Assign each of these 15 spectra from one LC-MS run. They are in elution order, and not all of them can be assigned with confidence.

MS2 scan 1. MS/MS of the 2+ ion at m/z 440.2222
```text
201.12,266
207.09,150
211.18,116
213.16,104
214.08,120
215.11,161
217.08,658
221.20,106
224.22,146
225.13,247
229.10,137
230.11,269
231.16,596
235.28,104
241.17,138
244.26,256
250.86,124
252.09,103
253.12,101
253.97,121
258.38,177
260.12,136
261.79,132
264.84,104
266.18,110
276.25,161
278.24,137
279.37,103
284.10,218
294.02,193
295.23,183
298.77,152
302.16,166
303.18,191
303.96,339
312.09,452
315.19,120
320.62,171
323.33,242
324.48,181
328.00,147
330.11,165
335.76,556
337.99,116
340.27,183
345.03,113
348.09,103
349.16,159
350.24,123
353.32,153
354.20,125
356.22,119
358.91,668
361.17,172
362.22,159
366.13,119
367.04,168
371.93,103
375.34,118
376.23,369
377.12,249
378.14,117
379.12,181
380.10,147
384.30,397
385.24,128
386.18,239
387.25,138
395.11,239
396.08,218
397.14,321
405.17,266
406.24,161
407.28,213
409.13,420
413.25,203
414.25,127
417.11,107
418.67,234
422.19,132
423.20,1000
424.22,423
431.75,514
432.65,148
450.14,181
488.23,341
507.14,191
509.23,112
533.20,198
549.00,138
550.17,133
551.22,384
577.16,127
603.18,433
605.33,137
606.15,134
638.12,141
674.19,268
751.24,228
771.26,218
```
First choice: unknown

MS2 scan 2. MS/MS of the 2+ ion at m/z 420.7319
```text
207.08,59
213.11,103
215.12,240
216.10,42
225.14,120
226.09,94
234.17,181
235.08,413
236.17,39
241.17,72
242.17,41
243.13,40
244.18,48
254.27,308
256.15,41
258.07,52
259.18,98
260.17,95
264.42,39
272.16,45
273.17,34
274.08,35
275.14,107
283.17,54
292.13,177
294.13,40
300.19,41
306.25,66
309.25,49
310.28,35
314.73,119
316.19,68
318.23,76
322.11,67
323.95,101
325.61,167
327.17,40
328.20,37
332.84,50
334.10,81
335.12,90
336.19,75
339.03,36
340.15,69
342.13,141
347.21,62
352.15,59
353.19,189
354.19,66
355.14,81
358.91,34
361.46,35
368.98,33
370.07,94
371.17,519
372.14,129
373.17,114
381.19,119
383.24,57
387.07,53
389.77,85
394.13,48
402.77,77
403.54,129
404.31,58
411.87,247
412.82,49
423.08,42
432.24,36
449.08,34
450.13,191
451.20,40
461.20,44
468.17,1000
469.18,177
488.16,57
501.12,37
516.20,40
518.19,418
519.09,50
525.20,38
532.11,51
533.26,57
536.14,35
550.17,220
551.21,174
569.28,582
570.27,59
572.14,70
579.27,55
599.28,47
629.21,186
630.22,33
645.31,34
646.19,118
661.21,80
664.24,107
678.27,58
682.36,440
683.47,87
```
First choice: unassigned

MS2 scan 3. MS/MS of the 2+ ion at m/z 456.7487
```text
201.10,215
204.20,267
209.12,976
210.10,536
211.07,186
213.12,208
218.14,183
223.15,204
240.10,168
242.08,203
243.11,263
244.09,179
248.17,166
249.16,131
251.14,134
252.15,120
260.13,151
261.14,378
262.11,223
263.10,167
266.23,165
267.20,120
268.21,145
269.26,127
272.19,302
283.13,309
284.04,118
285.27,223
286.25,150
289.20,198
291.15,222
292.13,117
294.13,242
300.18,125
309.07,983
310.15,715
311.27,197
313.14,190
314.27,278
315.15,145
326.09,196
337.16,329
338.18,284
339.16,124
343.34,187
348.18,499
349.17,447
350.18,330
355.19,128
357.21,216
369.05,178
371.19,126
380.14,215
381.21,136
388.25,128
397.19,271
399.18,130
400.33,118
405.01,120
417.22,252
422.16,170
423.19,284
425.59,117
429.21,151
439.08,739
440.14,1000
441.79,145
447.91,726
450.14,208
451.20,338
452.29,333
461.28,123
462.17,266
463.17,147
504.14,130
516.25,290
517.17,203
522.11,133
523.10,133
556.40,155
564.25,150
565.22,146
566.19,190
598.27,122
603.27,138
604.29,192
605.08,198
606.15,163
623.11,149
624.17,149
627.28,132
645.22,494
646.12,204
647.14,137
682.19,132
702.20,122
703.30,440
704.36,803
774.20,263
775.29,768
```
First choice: no confident match

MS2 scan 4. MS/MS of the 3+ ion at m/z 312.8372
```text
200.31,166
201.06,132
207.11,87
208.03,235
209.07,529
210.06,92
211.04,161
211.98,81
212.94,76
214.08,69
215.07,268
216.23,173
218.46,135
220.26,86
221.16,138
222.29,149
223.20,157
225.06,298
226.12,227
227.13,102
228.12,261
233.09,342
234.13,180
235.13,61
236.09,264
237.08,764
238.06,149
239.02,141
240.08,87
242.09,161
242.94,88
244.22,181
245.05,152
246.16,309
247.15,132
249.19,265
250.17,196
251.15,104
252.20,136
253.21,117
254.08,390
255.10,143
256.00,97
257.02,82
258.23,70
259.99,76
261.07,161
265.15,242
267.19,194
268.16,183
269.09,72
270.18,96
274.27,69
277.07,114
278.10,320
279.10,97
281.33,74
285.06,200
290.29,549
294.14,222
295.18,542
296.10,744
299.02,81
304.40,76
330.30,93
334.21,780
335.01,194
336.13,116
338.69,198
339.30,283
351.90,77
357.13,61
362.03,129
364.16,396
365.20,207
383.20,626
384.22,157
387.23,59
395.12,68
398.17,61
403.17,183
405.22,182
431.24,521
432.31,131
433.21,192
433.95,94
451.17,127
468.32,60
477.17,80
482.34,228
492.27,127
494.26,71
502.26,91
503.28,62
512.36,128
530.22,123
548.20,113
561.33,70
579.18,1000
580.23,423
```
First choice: EMPPVHVK, possible
Labelled peaks:
579.18  y5
383.20  y3
290.29  y5(2+)
580.23  y5 isotope
233.09  a2
278.10  b5(2+)
246.16  y2
482.34  y4
261.07  b2
384.22  y3 isotope

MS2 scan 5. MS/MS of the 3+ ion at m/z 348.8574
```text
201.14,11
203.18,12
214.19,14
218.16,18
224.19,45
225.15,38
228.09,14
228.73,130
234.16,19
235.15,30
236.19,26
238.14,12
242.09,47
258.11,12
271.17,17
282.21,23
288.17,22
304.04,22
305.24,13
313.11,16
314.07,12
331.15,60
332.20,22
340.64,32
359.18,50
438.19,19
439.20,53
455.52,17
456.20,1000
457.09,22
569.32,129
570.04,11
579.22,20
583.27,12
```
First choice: unassigned

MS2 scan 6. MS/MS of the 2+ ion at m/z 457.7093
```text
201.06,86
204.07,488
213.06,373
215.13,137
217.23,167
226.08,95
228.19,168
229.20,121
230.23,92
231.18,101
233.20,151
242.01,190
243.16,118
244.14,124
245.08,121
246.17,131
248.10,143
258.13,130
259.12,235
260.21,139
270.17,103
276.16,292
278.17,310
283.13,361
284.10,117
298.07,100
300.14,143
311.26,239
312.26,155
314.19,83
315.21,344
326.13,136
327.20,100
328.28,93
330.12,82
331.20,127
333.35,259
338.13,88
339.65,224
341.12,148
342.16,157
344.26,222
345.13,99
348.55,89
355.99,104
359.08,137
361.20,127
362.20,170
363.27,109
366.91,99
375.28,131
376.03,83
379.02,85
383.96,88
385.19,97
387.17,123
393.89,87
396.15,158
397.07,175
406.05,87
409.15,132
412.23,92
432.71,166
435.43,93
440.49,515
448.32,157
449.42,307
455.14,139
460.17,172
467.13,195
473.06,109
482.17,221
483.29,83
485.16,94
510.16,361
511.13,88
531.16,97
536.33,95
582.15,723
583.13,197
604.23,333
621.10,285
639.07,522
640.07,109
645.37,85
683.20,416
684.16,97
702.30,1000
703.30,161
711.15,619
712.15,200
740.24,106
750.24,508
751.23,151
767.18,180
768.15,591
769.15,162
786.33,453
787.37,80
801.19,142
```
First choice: FQETMMK, probable
Intensity explained: 20%
Bonds covered: 6 of 6
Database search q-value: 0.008
Labelled peaks:
768.15  b6
639.07  y5
750.24  b6-H2O or y6-NH3
510.16  y4
278.17  y2
276.16  b2
259.12  b2-NH3
767.18  y6
769.15  b6 isotope
248.10  a2
409.15  y3
258.13  b2-H2O
387.17  b3-H2O
640.07  y5 isotope
511.13  y4 isotope

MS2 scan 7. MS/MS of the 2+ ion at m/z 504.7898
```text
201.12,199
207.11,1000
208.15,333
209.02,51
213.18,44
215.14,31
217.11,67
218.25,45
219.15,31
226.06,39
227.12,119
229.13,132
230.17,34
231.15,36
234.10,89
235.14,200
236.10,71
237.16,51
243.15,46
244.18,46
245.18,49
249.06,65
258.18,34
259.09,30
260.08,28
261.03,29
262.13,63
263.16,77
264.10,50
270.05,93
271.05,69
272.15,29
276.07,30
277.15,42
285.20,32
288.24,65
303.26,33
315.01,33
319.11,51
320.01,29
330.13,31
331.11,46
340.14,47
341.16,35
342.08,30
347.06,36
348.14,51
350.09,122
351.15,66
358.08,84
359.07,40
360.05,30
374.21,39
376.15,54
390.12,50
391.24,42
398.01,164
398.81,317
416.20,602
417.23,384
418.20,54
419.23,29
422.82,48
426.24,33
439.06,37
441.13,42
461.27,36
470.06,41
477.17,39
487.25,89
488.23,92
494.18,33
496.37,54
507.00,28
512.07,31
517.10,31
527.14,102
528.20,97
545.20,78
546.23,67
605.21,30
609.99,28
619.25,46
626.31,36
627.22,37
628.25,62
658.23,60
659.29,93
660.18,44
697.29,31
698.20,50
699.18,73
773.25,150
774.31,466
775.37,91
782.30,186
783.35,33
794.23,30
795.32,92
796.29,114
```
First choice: IIYISANSK, unlikely
Labelled peaks:
782.30  y7
227.12  b2
488.23  y5-H2O
234.10  y2
348.14  y3
390.12  b3
619.25  y6
783.35  y7 isotope

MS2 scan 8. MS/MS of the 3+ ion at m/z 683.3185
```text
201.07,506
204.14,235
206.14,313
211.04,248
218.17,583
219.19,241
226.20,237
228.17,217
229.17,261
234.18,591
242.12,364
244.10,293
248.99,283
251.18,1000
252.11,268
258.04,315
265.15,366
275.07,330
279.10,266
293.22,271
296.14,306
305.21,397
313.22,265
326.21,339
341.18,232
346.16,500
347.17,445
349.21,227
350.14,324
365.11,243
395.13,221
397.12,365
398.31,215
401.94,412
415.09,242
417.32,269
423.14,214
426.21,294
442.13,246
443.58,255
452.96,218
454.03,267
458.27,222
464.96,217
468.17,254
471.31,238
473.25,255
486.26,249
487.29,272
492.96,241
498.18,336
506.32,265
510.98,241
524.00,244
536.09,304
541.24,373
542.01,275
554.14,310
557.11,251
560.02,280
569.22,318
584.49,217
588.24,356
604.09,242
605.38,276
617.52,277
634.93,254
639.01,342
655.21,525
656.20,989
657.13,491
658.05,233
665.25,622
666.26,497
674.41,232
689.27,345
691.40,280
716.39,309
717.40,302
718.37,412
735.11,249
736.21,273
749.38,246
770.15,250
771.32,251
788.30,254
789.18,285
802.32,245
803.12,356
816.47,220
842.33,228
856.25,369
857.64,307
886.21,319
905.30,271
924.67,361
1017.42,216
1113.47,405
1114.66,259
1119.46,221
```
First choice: SIYEGHTFPC[Carbamidomethyl]SISATYSK, probable
Intensity explained: 20%
Bonds covered: 9 of 17
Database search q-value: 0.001
Labelled peaks:
656.20  y6
234.18  y2
201.07  b2
346.16  b3-H2O
657.13  y6 isotope
1113.47  y10
856.25  y8
397.12  y3
924.67  y16(2+)
498.18  y4
569.22  y5
1114.66  y10 isotope
468.17  b8(2+)
788.30  b7
557.11  y10(2+)

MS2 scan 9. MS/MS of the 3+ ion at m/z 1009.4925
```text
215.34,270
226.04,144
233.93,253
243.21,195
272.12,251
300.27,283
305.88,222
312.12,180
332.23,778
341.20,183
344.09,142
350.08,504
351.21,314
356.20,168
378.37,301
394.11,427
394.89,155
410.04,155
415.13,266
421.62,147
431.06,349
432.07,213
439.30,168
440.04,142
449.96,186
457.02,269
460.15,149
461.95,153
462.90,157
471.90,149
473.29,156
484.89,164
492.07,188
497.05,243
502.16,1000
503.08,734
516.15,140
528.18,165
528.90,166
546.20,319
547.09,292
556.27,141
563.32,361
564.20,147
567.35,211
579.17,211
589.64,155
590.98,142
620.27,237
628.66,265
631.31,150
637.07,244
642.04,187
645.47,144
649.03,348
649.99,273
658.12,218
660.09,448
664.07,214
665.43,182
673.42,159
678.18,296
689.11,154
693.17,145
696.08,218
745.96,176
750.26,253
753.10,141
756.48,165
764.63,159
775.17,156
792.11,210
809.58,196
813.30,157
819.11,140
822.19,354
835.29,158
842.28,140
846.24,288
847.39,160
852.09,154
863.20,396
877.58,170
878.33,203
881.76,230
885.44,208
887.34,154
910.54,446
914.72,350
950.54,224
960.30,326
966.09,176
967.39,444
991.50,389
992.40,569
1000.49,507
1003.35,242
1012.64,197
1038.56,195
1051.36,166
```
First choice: no confident match

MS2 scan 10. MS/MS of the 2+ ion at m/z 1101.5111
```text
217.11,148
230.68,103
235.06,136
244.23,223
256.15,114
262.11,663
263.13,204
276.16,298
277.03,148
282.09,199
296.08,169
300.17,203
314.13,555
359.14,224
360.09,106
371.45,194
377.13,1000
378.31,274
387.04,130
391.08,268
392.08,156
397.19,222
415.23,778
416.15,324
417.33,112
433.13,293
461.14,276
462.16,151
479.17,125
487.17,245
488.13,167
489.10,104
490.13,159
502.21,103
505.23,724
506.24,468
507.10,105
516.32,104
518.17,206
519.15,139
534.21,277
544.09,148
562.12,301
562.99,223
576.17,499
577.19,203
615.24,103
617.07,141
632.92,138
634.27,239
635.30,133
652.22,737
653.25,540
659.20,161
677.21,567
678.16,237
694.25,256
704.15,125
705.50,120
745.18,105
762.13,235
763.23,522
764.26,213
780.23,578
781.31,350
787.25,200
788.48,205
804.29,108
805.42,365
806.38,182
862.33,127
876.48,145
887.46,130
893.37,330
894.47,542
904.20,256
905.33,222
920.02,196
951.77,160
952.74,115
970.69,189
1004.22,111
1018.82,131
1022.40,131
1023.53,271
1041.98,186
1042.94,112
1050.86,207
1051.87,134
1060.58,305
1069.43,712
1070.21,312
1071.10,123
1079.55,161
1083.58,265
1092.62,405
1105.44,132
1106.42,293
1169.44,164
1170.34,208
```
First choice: TPTDFDQVQM[Oxidation]EIQFKDDK via the M+1 peak, probable
Intensity explained: 39%
Bonds covered: 13 of 17
Labelled peaks:
377.13  y3
415.23  b4
652.22  y5
505.23  y4
262.11  y2
780.23  y6
677.21  b6
763.23  y12(2+) or y6-NH3
805.42  b7
781.31  y6 isotope
893.37  y7
562.12  b5
534.21  a5
378.31  y3 isotope
678.16  b6 isotope
359.14  y3-H2O
397.19  b4-H2O
300.17  b3
787.25  b7-H2O
282.09  b3-H2O
806.38  b7 isotope
1169.44  y9
659.20  b6-H2O
544.09  b5-H2O
876.48  y7-NH3 or a8
1022.40  y8
887.46  b8-NH3

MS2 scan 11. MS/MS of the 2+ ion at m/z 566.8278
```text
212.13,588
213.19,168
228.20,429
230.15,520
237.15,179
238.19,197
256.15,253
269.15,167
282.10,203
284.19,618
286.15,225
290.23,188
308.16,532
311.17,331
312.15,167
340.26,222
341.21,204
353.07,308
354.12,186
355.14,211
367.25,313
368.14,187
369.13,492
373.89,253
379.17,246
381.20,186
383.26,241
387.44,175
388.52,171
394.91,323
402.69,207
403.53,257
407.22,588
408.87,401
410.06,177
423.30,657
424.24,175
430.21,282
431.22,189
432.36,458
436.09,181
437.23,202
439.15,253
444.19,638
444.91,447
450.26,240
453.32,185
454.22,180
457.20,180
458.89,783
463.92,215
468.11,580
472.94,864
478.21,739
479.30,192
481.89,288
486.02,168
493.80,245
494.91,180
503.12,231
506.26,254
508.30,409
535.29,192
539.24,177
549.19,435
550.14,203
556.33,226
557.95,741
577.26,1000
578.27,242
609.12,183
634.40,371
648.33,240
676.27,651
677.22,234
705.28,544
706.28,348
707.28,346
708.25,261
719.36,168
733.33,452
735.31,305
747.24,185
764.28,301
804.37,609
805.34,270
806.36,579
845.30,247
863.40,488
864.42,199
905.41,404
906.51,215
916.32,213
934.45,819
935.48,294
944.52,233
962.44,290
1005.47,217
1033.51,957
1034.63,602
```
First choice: no confident match

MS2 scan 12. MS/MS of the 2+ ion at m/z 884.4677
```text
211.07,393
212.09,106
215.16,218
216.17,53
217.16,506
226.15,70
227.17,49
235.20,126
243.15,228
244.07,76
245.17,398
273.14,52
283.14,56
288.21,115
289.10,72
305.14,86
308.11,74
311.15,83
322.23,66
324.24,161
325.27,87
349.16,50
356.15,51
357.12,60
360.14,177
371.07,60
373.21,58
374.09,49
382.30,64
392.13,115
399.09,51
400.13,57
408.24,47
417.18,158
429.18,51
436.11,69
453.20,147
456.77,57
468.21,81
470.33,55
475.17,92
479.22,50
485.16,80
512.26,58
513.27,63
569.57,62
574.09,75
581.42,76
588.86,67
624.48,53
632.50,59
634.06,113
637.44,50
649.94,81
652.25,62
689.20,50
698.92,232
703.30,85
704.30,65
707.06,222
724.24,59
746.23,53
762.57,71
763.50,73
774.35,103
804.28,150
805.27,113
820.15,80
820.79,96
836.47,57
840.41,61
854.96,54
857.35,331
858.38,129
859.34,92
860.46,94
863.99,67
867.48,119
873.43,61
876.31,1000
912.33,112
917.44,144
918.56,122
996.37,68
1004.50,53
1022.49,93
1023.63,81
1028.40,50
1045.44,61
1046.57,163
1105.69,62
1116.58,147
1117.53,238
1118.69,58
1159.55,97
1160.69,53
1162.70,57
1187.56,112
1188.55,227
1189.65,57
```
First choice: not identified

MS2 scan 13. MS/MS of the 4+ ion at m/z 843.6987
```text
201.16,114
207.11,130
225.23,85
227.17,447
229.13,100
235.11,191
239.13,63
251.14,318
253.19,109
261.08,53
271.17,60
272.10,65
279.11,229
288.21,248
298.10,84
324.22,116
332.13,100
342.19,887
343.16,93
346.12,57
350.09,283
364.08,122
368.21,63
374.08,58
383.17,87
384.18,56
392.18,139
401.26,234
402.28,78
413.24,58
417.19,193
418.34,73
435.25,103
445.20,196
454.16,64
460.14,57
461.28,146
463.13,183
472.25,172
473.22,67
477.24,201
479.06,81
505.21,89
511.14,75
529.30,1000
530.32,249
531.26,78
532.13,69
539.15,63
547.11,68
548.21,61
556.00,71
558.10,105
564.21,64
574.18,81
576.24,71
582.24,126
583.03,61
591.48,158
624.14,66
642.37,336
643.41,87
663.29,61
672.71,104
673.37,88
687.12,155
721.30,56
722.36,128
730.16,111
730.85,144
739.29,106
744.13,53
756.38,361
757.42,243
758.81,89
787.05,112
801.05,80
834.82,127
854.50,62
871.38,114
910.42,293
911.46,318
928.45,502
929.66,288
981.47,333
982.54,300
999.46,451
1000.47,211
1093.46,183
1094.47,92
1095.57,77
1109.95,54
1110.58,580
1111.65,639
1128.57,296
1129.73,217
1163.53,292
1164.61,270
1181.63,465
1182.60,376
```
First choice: no peptide assigned

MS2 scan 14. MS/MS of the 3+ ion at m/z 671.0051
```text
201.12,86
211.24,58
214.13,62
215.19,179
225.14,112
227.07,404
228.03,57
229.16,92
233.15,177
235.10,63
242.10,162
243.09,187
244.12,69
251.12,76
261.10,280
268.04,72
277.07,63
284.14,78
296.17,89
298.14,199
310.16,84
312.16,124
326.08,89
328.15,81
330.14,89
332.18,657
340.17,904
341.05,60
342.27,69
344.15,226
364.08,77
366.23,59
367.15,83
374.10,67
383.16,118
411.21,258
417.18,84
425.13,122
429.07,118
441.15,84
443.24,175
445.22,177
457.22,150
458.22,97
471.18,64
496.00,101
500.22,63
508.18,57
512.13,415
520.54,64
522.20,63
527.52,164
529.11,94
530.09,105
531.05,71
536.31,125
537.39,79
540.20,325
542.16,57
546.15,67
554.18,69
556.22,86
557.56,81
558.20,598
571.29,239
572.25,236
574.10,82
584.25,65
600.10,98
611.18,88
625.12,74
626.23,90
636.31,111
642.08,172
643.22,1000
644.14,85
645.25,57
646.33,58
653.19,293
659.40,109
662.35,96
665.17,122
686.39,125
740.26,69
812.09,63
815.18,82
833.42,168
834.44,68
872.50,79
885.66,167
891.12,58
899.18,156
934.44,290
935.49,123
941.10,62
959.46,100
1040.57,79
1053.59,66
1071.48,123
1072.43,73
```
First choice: unassigned

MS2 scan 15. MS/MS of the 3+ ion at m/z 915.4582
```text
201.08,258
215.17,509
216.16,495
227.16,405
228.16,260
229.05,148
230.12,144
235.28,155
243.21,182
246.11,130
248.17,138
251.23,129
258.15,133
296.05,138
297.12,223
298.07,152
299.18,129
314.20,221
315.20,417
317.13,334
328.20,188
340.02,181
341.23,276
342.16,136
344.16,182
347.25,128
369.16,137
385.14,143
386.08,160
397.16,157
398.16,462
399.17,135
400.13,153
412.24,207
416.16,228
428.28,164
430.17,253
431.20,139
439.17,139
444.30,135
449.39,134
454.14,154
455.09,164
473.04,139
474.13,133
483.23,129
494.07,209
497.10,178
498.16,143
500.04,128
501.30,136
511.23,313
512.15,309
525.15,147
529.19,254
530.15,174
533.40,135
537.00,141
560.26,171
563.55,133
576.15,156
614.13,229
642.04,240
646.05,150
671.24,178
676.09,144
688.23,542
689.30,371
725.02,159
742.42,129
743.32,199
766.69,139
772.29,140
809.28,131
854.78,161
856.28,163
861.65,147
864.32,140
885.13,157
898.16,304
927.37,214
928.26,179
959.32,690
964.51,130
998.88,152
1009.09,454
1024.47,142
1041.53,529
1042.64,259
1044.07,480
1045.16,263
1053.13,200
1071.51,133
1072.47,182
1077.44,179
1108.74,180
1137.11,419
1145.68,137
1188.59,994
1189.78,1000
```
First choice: no peptide assigned

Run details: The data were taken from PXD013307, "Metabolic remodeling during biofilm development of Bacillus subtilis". In terms of species, the sample is from Bacillus subtilis subsp. subtilis NCIB 3610 = ATCC 6051 = DSM 10. Conditions of this sample: strain: NCIB 3610; material: pellicle biofilm cells; time: 28 h. Proteins were subjected to digestion with trypsin. Acquired with HCD fragmentation. Fragments were measured at unit resolution, so match them within 0.5 m/z.